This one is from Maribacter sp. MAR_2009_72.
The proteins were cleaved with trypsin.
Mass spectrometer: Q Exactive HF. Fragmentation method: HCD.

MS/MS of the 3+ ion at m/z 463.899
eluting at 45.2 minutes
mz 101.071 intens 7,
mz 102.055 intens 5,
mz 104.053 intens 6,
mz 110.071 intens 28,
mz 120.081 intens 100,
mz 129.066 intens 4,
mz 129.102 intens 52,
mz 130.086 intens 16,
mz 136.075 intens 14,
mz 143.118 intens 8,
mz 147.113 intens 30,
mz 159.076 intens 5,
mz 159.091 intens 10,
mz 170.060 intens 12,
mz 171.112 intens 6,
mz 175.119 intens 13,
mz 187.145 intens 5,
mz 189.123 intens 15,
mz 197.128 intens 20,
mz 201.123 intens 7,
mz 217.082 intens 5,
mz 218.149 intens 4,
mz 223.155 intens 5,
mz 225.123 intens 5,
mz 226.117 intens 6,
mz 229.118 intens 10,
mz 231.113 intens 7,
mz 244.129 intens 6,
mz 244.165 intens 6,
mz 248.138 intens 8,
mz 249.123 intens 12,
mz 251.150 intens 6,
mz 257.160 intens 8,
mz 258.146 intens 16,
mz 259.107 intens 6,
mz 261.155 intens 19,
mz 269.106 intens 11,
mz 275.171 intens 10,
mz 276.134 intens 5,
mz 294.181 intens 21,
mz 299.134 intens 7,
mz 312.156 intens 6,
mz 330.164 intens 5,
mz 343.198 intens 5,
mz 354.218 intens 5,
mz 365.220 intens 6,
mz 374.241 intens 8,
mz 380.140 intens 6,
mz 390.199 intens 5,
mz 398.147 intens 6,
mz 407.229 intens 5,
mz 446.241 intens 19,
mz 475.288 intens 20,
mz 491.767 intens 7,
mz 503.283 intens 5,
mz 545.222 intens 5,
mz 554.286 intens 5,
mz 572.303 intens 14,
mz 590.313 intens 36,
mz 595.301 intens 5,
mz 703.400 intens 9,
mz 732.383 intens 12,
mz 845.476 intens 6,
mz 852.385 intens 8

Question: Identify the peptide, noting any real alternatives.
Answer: FEMHITQLDQK, probability 99%

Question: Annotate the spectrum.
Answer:
m/z 101.071: imm Q
m/z 102.055: imm E
m/z 104.053: imm M
m/z 110.071: imm H
m/z 120.081: imm F
m/z 129.102: y1-H2O+
m/z 130.086: y1-NH3+
m/z 147.113: y1+
m/z 249.123: a2+
m/z 257.160: y2-H2O+
m/z 258.146: y2-NH3+
m/z 259.107: b2-H2O+
m/z 275.171: y2+
m/z 343.198: int ITQ
m/z 380.140: int EMH-H2O
m/z 390.199: y3+
m/z 398.147: int EMH
m/z 491.767: y8++
m/z 503.283: y4+
m/z 545.222: b4+
m/z 732.383: y6+
m/z 845.476: y7+

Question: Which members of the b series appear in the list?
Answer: b4.

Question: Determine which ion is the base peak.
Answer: The peak at m/z 120.081 belongs to imm F, i.e. the immonium ion of phenylalanine.